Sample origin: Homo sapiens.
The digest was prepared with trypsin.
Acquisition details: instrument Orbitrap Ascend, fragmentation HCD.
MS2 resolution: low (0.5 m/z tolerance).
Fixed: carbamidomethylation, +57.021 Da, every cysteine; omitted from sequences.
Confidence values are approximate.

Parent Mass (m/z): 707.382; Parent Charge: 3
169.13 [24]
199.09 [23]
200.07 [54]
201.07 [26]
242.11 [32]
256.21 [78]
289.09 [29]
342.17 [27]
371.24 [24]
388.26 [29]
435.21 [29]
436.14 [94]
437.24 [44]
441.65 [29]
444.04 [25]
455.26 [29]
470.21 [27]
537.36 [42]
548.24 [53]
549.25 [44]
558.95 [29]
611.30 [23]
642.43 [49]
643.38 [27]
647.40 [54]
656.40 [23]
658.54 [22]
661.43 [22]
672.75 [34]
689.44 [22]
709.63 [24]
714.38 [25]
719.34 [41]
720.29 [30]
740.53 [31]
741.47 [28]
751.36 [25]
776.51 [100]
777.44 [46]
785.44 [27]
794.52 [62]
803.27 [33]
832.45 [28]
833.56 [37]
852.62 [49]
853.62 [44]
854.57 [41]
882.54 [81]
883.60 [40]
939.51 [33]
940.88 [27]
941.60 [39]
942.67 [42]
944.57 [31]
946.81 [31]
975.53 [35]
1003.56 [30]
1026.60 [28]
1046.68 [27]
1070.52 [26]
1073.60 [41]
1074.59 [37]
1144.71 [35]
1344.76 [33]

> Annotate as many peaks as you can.
200.07  a2
256.21  y4++
371.24  b3-NH3
388.26  b3
558.95  y10++
672.75  y12++
776.51  b6
777.44  b6 M+1
803.27  y14++
833.56  y7
946.81  y16++ or y8
1003.56  y9 or y17++
1344.76  y12

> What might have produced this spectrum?
NICQFLVEIGLAK[+8.0142]DDQLK[+8.0142] - 98%

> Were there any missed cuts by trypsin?
No missed cleavages.

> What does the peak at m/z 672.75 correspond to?
Ion y12++ is the peak at m/z 672.75: the last 12 residues (VEIGLAKDDQLK), charge 2+.